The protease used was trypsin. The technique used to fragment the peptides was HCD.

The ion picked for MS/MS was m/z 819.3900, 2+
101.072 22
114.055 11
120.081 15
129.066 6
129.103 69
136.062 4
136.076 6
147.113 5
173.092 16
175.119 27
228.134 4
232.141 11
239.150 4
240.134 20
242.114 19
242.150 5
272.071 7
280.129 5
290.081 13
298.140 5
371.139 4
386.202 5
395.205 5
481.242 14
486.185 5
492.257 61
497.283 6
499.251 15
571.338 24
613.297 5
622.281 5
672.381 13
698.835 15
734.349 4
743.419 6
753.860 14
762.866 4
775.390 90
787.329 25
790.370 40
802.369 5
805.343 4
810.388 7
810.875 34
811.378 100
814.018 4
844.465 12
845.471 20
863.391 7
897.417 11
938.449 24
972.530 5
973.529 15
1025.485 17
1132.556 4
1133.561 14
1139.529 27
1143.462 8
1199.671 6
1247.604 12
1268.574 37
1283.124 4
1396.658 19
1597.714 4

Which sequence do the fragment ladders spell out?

For the precursor at m/z 819.3900 in charge state 2+, the neutral mass is 1636.765 Da.

Series: y; read from: C-terminus; start: water plus a proton (19.018):
y1 175.119: +156.101 = R
y2 232.141: +57.022 = G
y3 395.205: +163.064 = Y
y4 492.257: +97.052 = P
y6 775.390: +283.133 = a gap, perhaps P + W
y7 938.449: +163.059 = Y
y8 1025.485: +87.036 = S
y9 1139.529: +114.044 = N
y10 1268.574: +129.045 = E
y11 1396.658: +128.084 = K
Remaining mass between the last y ion and MH+: 241.11 = residues left unassigned

b series from the N-terminal end, starting value H+ (1.007):
b1 114.055: +113.048 = A with the terminal +42.01
b2 242.114: +128.059 = Q
b4 499.251: +257.137 = a gap, perhaps E + K, or R + T
b5 613.297: +114.046 = N
b7 863.391: +250.094 = a gap, perhaps S + Y

The steps fix [Acetyl]-AQKENSY[283.133 Da]PYGR, where a mass stands for residues that they leave open.

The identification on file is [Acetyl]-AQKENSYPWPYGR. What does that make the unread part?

- PW: calculated 283.132, observed 283.133
Total: 1636.763 Da calculated, 1636.765 Da from the precursor.

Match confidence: near certain, 99%
Peak annotations: [(101.072, "immonium Q"), (114.055, "b(1)+"), (136.076, "immonium Y"), (175.119, "y(1)+"), (232.141, "y(2)+"), (242.114, "b(2)+"), (386.202, "internal-QKE"), (395.205, "y(3)+"), (481.242, "b(4)-H2O+"), (492.257, "y(4)+"), (499.251, "b(4)+"), (613.297, "b(5)+"), (698.835, "y(11)++"), (753.860, "y(12)-H2O++"), (762.866, "y(12)++"), (775.390, "y(6)+"), (810.388, "p-H2O++"), (810.875, "p-NH3++"), (863.391, "b(7)+"), (938.449, "y(7)+"), (1025.485, "y(8)+"), (1139.529, "y(9)+"), (1268.574, "y(10)+"), (1396.658, "y(11)+")]
Likely also present: EC[Carbamidomethyl]VNC[Carbamidomethyl]GATATPLWR [z=2] - b(2)+ 290.081, y(4)+ 571.338, y(5)+ 672.381, y(6)+ 743.419, y(7)+ 844.465, y(9)+ 972.530, y(10)+ 1132.556